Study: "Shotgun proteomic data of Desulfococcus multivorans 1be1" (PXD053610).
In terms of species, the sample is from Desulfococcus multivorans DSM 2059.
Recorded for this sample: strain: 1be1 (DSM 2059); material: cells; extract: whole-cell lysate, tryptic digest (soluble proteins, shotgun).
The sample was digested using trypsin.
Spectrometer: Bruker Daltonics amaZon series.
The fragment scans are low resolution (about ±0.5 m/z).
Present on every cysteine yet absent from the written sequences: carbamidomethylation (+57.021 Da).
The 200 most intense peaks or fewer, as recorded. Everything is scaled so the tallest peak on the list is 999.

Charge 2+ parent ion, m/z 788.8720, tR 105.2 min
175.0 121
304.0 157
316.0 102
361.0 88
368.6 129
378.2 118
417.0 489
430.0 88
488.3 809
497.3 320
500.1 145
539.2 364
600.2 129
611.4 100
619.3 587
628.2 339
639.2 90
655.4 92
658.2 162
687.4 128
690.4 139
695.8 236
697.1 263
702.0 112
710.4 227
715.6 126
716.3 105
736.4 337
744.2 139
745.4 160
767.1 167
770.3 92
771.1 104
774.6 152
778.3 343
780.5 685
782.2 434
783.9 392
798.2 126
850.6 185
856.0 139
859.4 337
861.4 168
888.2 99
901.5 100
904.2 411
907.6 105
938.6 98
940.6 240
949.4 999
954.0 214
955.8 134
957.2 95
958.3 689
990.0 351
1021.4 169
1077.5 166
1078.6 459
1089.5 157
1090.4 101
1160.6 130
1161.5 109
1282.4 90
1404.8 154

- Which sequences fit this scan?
  IAEDAGACAVMALER (prob. 99%)

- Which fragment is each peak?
  175.0 [y1] | 417.0 [y3] | 488.3 [y4] | 619.3 [y5] | 949.4 [y8] | 1077.5 [y10] | 697.1 [y13²⁺] | 628.2 [b7] | 859.4 [b9] | 958.3 [b10] | 1089.5 [b11] | 1160.6 [b12] | 770.3 [b8-H2O] | 539.2 [b6-H2O or y10²⁺] | 1090.4 [b11 isotope] | 1161.5 [b12 isotope]